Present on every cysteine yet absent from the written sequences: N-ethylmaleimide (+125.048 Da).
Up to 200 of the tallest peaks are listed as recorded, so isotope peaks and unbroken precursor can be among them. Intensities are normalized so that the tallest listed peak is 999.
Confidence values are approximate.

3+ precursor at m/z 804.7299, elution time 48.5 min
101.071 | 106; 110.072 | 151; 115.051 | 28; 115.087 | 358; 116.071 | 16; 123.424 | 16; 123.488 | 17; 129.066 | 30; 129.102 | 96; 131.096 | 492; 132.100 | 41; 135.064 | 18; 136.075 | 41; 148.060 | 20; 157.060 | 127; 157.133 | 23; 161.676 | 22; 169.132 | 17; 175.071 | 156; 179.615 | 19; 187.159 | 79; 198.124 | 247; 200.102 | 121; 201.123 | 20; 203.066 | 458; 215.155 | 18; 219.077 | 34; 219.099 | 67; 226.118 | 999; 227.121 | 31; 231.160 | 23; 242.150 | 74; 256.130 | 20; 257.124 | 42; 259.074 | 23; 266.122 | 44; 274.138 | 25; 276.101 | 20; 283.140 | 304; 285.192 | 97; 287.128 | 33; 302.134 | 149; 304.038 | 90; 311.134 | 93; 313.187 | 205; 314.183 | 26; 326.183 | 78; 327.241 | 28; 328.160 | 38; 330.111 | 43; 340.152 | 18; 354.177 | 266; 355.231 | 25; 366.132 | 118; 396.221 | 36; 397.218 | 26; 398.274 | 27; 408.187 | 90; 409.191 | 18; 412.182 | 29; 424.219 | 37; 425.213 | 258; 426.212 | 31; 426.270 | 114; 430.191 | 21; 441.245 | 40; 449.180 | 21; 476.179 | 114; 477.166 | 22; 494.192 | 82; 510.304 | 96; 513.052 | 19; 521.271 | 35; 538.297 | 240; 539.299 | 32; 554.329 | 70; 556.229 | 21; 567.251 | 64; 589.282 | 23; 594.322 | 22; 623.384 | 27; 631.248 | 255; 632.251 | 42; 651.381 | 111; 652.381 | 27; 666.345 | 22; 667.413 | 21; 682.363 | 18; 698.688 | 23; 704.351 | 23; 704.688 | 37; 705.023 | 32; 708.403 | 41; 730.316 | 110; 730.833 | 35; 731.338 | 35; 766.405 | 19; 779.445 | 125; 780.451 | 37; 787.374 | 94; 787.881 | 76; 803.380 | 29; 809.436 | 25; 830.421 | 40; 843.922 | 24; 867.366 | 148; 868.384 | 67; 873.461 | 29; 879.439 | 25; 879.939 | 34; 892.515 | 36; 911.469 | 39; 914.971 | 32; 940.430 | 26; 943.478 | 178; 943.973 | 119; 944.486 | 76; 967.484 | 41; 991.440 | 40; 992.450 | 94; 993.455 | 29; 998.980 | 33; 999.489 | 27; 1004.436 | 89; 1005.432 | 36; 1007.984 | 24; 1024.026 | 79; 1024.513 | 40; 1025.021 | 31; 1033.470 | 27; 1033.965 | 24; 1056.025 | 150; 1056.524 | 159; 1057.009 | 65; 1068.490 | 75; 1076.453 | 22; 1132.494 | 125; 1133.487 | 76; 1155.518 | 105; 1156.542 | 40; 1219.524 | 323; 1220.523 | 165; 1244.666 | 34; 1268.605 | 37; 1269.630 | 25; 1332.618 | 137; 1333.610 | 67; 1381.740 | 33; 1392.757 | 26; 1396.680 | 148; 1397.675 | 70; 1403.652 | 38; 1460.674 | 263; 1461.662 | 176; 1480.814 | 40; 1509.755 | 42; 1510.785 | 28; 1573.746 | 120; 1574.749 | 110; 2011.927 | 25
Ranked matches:
  SDVPQGAAILGAISGAHHVHQM[+15.9949]AE 99%
Modifications: oxidation on M22 | Elemental formula: C102H162N32O34S | Calculated monoisotopic mass: 2411.1652 Da | Precursor error: +1.1 ppm | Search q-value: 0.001 | Protein match: Fructose-bisphosphate aldolase class 2 (fbaA, P0AB72) | Residues: 76-99
Peak annotations: 101.071 -> immonium Q, 110.072 -> immonium H, 148.060 -> y1, 175.071 -> a2, 200.102 -> internal GAA, 203.066 -> b2, 219.099 -> y2, 242.150 -> internal LGA, 257.124 -> internal QGA, 274.138 -> a3, 283.140 -> internal PQG, 302.134 -> b3, 313.187 -> internal GAAI, 328.160 -> internal QGAA, 354.177 -> internal PQGA, 355.231 -> internal AILG, 366.132 -> y3, 425.213 -> internal PQGAA, 430.191 -> y4-CH4SO, 476.179 -> y4-H2O, 477.166 -> y4-NH3, 494.192 -> y4, 538.297 -> internal PQGAAI, 539.299 -> internal PQGAAI+i, 567.251 -> b6-NH3, 631.248 -> y5, 632.251 -> y5+i, 704.351 -> y21³⁺, 704.688 -> y21³⁺+i, 705.023 -> y21³⁺+2i, 730.316 -> y6, 730.833 -> y14²⁺, 731.338 -> y14²⁺+i, 787.374 -> y15²⁺, 787.881 -> y15²⁺+i, 803.380 -> y7-CH4SO, 843.922 -> y16²⁺, 867.366 -> y7, 879.439 -> y17²⁺, 879.939 -> y17²⁺+i, 911.469 -> y19-CH4SO²⁺, 914.971 -> y18²⁺, 943.478 -> y19²⁺, 943.973 -> y19²⁺+i, 998.980 -> y20-NH3²⁺, 999.489 -> y20-NH3²⁺+i, 1004.436 -> y8, 1005.432 -> y8+i, 1024.026 -> b21²⁺, 1056.025 -> y21²⁺, 1056.524 -> y21²⁺+i, 1068.490 -> y10-CH4SO, 1132.494 -> y10, 1219.524 -> y11, 1220.523 -> y11+i, 1268.605 -> y12-CH4SO, 1332.618 -> y12, 1333.610 -> y12+i, 1403.652 -> y13, 1460.674 -> y14, 1509.755 -> y15-CH4SO, 1573.746 -> y15, 1574.749 -> y15+i

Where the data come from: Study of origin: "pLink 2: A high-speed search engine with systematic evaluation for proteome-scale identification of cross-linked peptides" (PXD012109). Origin (species): Escherichia coli. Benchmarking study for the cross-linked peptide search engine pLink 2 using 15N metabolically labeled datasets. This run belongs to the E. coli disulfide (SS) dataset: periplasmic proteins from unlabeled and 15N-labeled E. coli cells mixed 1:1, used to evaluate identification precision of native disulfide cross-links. Experimental condition: material: periplasmic proteins; medium: M9 medium; mixed: unlabeled and 15N-labeled cells; fraction: 7. Cleavage enzyme: trypsin. The peptide ions were fragmented by HCD; the mass spectrometer was Q Exactive.